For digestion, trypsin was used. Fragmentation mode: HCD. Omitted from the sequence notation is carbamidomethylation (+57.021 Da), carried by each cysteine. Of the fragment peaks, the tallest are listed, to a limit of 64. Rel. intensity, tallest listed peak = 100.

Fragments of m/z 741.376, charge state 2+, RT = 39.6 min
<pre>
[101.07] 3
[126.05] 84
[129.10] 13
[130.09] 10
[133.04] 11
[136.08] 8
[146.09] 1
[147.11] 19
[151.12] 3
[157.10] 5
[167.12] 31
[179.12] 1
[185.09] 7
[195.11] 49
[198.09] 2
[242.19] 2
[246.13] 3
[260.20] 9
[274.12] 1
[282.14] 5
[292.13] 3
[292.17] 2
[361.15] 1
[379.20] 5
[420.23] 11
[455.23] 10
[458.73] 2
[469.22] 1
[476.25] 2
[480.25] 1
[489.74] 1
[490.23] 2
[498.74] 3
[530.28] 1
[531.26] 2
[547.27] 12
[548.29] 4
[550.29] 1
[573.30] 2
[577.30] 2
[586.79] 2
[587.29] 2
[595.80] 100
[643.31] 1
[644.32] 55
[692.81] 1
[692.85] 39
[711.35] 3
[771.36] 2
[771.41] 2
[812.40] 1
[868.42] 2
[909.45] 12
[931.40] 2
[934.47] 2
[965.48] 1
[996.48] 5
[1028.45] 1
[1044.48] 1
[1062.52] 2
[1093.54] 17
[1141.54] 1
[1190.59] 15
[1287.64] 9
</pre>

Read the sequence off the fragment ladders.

A precursor at m/z 741.376 with charge 2+ means a neutral mass of 1480.737 Da.

Take water plus a proton (19.018) as the start and read the y series from the C-terminus:
y1 147.11: +128.09 = K
y2 260.20: +113.09 = L/I
y3 420.23: +160.03 = C(+57.02)
y4 548.29: +128.06 = Q
y5 711.35: +163.06 = Y
y6 812.40: +101.05 = T
y7 909.45: +97.05 = P
y8 996.48: +87.03 = S
y9 1093.54: +97.06 = P
y10 1190.59: +97.05 = P
y11 1287.64: +97.05 = P
From the last y ion to the whole peptide (MH+): 194.10 = tentatively P + P

b ladder, read from the N-terminal end, beginning with a proton (1.007):
b2 195.11: +194.10 = tentatively P + P
b3 292.17: +97.06 = P
b? 573.30: +281.13 = residues left unassigned
b? 771.41: +198.11 = perhaps P + T (order unknown)
b? 934.47: +163.06 = Y
b? 1062.52: +128.05 = Q
Taking water and the last b ion from MH+ leaves 401.21 = residues left unassigned

These singly charged ions give only part of the sequence: [194.10 Da]PPPSPTYQCLK. Mass does not tell L from I, so L stands for either.

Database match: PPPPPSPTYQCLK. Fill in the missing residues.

PP weighs 194.106, for the gap of 194.10.
Its calculated mass is 1480.738 Da, and the precursor gives 1480.737.

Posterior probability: 0.99
Annotated peaks: immonium Q = 101.07 | y_1-H2O = 129.10 | y_1-NH3 = 130.09 | immonium C(cam) = 133.04 | immonium Y = 136.08 | y_1 = 147.11 | int(PS-CO) = 157.10 | a_2 = 167.12 | int(PS) = 185.09 | b_2 = 195.11 | y_2-H2O = 242.19 | int(CL-CO) = 246.13 | y_2 = 260.20 | int(CL) = 274.12 | int(PPS) = 282.14 | int(YQ) = 292.13 | b_3 = 292.17 | int(PPPS) = 379.20 | y_3 = 420.23 | y_7^2+ = 455.23 | int(PPPPS) = 476.25 | int(PPSPT) = 480.25 | y_8-H2O^2+ = 489.74 | y_8-NH3^2+ = 490.23 | y_8^2+ = 498.74 | y_4-H2O = 530.28 | y_4-NH3 = 531.26 | y_9^2+ = 547.27 | y_4 = 548.29 | b_6 = 573.30 | int(PPPSPT) = 577.30 | y_10-H2O^2+ = 586.79 | y_10-NH3^2+ = 587.29 | y_10^2+ = 595.80 | int(PPSPTY) = 643.31 | y_11^2+ = 644.32 | y_12^2+ = 692.85 | y_5 = 711.35 | b_8 = 771.41 | y_6 = 812.40 | y_7 = 909.45 | b_9 = 934.47 | y_8 = 996.48 | b_10 = 1062.52 | y_9 = 1093.54 | y_10 = 1190.59 | y_11 = 1287.64